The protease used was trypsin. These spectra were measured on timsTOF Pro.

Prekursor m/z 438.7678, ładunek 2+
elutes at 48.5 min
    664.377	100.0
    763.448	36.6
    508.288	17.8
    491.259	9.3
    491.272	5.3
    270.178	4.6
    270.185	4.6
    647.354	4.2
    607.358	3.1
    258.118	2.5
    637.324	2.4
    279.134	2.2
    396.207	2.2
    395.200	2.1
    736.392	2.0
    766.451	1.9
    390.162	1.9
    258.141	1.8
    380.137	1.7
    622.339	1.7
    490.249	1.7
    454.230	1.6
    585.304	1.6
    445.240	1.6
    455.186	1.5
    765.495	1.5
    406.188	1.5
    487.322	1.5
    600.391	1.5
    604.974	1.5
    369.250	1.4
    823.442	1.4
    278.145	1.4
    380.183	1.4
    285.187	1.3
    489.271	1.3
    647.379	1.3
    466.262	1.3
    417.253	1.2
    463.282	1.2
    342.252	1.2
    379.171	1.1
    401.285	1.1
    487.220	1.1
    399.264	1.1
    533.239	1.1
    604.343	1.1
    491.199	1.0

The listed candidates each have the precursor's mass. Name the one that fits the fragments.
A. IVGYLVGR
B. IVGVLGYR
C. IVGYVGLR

IVGVLGYR (B). Looking at matched b and y ions, we get 4 for A, 7 for B and 4 for C.

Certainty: high
Fragment ions: 664.377 y6; 763.448 y7; 508.288 y4; 491.259 y4-NH3; 270.185 b3; 647.354 y6-NH3; 607.358 y5; 395.200 y3; 369.250 b4